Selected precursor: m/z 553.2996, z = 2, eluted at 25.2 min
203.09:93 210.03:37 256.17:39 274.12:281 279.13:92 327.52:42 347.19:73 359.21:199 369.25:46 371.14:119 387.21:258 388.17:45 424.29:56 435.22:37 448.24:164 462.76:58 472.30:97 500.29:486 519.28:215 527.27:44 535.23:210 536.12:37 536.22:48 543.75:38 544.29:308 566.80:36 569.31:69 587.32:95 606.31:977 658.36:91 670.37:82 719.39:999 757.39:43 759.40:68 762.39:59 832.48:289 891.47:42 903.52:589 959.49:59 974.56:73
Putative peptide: MAALLSATAEK (99%)
Calculated mass: 1104.5849 Da
Protein match: Uncharacterized epimerase/dehydratase SAV0553 (SAV0553, Q99W56)
Position in protein: 75-85
Organism: Staphylococcus aureus
Neutral mass: 1104.585 Da
Peptide ends: one end was not made by the enzyme
Order not fixed by the main ion series: A9-E10
Peak labels: 203.09 is b2, 256.17 is int AAL, 274.12 is b3, 347.19 is y3, 359.21 is a4, 369.25 is int AALL, 387.21 is b4, 448.24 is y4, 472.30 is a5, 500.29 is b5, 519.28 is y5, 544.29 is p-18^2+, 569.31 is b6-18, 587.32 is b6, 606.31 is y6, 658.36 is b7, 719.39 is y7, 759.40 is b8, 832.48 is y8, 903.52 is y9, 959.49 is b10, 974.56 is y10

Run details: Sample organism: Staphylococcus aureus. Conditions of this sample: strain: USA300 JE2; material: cells; medium: tryptic soy agar with 100 mM MgCl2; time: 24 h growth; extract: streptavidin enrichment of probe-labelled proteins. Proteins were proteolysed with trypsin. The instrument was LTQ Orbitrap, and the fragmentation method was CID.